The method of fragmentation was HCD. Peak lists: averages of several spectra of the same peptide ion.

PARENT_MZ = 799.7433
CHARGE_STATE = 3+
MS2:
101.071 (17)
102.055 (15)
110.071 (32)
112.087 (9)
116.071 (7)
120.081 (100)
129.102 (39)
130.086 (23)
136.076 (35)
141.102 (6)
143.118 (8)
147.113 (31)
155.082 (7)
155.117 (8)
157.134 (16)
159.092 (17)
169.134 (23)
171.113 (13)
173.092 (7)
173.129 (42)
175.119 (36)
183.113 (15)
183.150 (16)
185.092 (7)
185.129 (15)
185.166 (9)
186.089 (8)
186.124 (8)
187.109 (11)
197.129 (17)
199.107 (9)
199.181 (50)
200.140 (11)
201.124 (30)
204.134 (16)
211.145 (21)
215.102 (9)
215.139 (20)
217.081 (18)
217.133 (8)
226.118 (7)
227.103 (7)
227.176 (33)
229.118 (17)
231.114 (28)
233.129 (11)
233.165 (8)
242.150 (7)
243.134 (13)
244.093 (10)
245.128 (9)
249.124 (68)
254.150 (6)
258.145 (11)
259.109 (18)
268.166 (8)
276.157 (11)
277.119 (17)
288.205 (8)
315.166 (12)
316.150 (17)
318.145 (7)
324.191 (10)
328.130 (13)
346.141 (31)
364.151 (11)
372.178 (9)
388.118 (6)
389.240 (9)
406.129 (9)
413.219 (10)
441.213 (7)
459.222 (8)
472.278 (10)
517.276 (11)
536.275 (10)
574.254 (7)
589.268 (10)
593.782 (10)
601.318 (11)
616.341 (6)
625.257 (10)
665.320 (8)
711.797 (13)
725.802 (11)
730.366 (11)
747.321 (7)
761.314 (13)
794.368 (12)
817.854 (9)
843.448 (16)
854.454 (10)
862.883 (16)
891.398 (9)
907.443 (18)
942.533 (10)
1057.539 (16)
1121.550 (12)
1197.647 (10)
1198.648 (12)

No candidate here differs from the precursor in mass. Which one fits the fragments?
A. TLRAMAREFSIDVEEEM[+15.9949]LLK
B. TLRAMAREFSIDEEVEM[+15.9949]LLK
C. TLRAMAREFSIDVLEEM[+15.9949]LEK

Answer C: TLRAMAREFSIDVLEEM[+15.9949]LEK.

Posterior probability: 99%
Ion assignments: y1 147.113 | y2 276.157 | y3 389.240 | y4 536.275 | y5 665.320 | y6 794.368 | y7 907.443 | y9 1121.550 | b2 215.139 | b3 2+ 186.124 | y1-H2O 129.102 | y1-NH3 130.086 | y2-H2O 258.145 | y4-CH4SO 472.278 | y5-CH4SO 601.318 | y6-CH4SO 730.366 | y7-CH4SO 843.448 | y9-CH4SO 1057.539 | b2-H2O 197.129 | imm. E 102.055 | imm. R-NH3 112.087 | imm. F 120.081